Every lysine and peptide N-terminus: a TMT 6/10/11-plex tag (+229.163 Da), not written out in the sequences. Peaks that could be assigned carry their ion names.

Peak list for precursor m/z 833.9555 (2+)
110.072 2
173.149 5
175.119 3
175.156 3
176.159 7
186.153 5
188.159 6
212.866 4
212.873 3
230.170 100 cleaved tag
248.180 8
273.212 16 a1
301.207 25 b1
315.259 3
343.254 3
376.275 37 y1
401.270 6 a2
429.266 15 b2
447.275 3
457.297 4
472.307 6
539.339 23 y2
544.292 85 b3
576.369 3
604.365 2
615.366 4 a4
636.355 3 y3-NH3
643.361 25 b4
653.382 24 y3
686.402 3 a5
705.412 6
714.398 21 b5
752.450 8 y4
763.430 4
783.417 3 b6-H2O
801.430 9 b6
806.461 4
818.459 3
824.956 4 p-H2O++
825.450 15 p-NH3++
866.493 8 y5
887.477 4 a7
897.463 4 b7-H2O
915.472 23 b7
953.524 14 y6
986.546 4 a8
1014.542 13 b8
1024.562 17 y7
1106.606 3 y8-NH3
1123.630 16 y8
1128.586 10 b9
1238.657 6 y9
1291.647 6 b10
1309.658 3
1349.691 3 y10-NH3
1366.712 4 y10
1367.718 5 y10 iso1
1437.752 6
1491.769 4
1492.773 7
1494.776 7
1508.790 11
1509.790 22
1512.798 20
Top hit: AQDVASNVNYK, 99%
PTMs: only the fixed ones | Mass error: -7.6 ppm | Share of listed intensity explained: 77% | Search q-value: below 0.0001 | Measured neutral mass: 1665.896 Da

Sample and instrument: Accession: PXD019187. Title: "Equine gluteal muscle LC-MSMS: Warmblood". This sample is of Equus caballus origin. The sample: strain: Warmblood; material: gluteus medius muscle; mixed groups: myofibrillar myopathy and control horses in one TMT10 set; extract: RIPA buffer protein extract, tryptic peptides. The proteins underwent trypsin digestion. The peptides were measured on Q Exactive HF.